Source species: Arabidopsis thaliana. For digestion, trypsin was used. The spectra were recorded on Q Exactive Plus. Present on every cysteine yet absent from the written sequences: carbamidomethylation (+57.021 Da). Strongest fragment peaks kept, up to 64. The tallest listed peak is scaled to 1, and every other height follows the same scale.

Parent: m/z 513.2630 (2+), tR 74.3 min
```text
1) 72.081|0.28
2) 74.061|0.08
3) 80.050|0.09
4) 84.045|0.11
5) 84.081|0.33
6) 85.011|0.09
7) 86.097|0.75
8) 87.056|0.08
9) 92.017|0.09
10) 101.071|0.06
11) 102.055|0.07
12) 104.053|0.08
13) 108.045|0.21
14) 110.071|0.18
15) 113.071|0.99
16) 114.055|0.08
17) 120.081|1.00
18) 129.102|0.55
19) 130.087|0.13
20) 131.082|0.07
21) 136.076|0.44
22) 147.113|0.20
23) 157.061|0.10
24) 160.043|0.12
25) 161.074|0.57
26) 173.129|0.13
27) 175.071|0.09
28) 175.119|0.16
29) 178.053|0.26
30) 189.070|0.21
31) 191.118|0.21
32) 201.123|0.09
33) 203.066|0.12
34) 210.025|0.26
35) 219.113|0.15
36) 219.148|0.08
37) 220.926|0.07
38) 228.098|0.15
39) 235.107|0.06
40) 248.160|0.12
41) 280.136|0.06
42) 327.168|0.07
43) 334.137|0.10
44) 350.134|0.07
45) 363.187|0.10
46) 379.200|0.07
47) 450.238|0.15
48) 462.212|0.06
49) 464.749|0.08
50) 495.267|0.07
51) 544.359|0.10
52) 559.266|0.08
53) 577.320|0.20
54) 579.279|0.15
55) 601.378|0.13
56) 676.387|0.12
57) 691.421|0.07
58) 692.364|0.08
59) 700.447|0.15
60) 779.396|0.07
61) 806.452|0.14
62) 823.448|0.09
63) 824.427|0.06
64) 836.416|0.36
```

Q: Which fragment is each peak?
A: 147.113 y1; 363.187 y3; 577.320 y5; 676.387 y6; 823.448 y7; 203.066 b2; 350.134 b3; 129.102 y1-H2O; 130.087 y1-NH3; 175.071 a2; 72.081 imm(V); 74.061 imm(T); 84.045 imm(E-H2O); 84.081 imm(K-NH3); 86.097 imm(L/I); 102.055 imm(E); 120.081 imm(F)

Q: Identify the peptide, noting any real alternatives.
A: SDFVTLSEK (0.99)
Probable second peptide in the scan: GMGSLEAMTK (2+), giving 189.070 b2; 248.160 y2; 379.200 y3; 450.238 y4; 579.279 y5; 692.364 y6; 779.396 y7; 836.416 y8